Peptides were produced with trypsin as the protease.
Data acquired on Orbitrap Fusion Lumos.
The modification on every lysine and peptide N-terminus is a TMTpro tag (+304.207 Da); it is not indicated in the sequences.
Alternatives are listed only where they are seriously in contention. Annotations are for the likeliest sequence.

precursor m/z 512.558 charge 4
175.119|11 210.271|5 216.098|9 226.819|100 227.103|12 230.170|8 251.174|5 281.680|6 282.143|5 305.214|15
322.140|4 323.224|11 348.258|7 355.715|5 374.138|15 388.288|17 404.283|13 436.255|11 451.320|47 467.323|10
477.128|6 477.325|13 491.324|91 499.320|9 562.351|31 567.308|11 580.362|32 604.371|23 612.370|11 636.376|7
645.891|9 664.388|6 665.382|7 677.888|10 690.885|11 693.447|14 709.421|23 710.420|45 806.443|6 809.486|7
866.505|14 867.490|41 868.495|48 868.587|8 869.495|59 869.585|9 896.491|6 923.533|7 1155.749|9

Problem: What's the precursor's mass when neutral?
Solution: 2046.203 Da = 4 × (m/z − 1.00728).

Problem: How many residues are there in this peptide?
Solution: Its length is 9 residues.

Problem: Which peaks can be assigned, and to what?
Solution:
451.320	y1 +K
580.362	y2 +E
693.447	y3 +I
436.255	b1 +M
491.324	b3(2+) +LK
604.371	b5(2+) +PE
677.888	b6(2+) +M[+15.9949]
562.351	y2-18
281.680	y2-18(2+)
374.138	PEM[+15.9949] internal
806.443	KPEM[+15.9949] internal
305.214	tag ion

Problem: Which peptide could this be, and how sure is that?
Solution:
1. MLKPEM[+15.9949]IEK, near certain, 98%

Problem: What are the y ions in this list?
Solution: y1, y2 and y3.

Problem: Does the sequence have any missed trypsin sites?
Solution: Missed cleavages: none.

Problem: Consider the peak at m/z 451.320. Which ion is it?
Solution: The ion at m/z 451.320 is y1, corresponding to the last residue (K), charge 1+.